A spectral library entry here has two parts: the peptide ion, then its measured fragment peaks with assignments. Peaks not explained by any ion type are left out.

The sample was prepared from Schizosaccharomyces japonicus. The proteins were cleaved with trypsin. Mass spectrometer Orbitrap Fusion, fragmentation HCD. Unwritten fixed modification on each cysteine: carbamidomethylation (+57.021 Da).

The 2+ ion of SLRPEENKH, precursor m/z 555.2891
[110.071, 590] (immonium H)
[156.077, 3665] (y1)
[357.226, 705] (b3)
[546.282, 350] (parent-18^2)
[546.775, 1162] (parent-17^2)
[583.321, 409] (b5)
[598.282, 427] (int. PEENK)
[712.366, 942] (b6)
[753.351, 583] (y6)
[809.375, 319] (b7-17)
[826.404, 1096] (b7)
[954.499, 10000] (b8)
Posterior probability: 0.99

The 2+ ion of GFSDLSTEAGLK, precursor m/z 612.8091
[120.080, 1616] (immonium F)
[129.102, 289] (y1-18)
[130.086, 236] (y1-17)
[147.113, 328] (y1)
[177.102, 5391] (a2)
[203.066, 288] (int. SD)
[205.096, 2312] (b2)
[274.116, 252] (b3-18)
[292.129, 660] (b3)
[316.150, 555] (int. SDL)
[317.219, 922] (y3)
[350.133, 289] (int. FSD)
[388.254, 1543] (y4)
[389.145, 798] (b4-18)
[407.156, 875] (b4)
[492.245, 641] (a5)
[499.289, 237] (y5-18)
[501.755, 399] (y10-18^2)
[502.246, 330] (y10-17^2)
[517.297, 952] (y5)
[520.238, 526] (b5)
[589.265, 368] (b6-18)
[603.802, 605] (parent-18^2)
[604.303, 618] (parent-18^2 13C)
[607.269, 307] (b6)
[618.345, 2737] (y6)
[687.370, 408] (y7-18)
[705.377, 10000] (y7)
[818.461, 3718] (y8)
[933.487, 3601] (y9)
[1002.512, 767] (y10-18)
[1020.517, 8125] (y10)
Posterior probability: 0.99

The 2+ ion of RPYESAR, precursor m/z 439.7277
[112.087, 667] (immonium R-17)
[157.107, 1483] (y1-18)
[158.092, 936] (y1-17)
[175.118, 2595] (y1)
[333.187, 1706] (y3)
[417.229, 846] (b3)
[430.721, 1891] (parent-18^2)
[431.215, 8458] (parent-17^2)
[462.227, 1078] (y4)
[546.268, 1673] (b4)
[616.282, 971] (b5-17)
[625.293, 1453] (y5)
[633.299, 1626] (b5)
[676.340, 2770] (a6)
[704.339, 2353] (b6)
[705.329, 2053] (y6-17)
[722.347, 10000] (y6)
Posterior probability: 0.99